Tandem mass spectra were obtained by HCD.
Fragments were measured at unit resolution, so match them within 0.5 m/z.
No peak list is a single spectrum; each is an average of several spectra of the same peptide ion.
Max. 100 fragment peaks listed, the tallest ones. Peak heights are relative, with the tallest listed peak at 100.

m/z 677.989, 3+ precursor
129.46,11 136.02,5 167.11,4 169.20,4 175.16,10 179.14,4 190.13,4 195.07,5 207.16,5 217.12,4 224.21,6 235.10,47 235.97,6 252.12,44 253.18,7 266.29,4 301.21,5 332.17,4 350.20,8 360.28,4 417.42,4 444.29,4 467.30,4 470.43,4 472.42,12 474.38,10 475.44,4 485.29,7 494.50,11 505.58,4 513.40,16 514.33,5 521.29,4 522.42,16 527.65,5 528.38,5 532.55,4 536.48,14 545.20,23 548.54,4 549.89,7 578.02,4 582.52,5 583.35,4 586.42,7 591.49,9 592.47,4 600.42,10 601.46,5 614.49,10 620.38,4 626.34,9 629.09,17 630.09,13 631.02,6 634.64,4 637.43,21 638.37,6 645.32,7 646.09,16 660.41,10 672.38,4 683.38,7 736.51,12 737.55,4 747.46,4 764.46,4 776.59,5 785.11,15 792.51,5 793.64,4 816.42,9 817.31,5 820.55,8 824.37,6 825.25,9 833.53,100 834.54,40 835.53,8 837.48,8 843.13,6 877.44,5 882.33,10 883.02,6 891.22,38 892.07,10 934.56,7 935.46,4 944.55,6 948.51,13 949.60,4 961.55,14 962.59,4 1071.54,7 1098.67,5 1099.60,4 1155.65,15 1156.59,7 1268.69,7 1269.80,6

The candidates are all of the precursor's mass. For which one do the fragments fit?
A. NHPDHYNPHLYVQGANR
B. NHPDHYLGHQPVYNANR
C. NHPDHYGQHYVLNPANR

NHPDHYLGHQPVYNANR (B). Matches among the b and y ions: 13 for A, 26 for B and 12 for C.

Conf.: 99%
Interpreted peaks: 833.53 (y(7)); 235.10 (b(2)-17); 252.12 (b(2)); 834.54 (y(7) isotope); 891.22 (y(15)^2); 637.43 (y(5)); 1155.65 (y(10)); 785.11 (y(13)^2); 536.48 (b(9)^2); 961.55 (y(8)); 736.51 (y(6)); 175.16 (y(1)); 600.42 (b(10)^2); 474.38 (y(4)); 591.49 (b(10)-18^2); 816.42 (y(7)-17); 934.56 (b(8)); 1071.54 (b(9)); 549.89 (y(9)^2); 1268.69 (y(11)); 1156.59 (y(10) isotope); 638.37 (y(5) isotope); 1269.80 (y(11) isotope); 224.21 (a(2)); 1098.67 (y(9)); 301.21 (b(5)^2); 817.31 (y(7)-17 isotope); 877.44 (b(7)); 1099.60 (y(9) isotope); 360.28 (y(3)); 332.17 (b(3)-17); 962.59 (y(8) isotope); 764.46 (b(6)); 737.55 (y(6) isotope); 935.46 (b(8) isotope); 475.44 (y(4) isotope)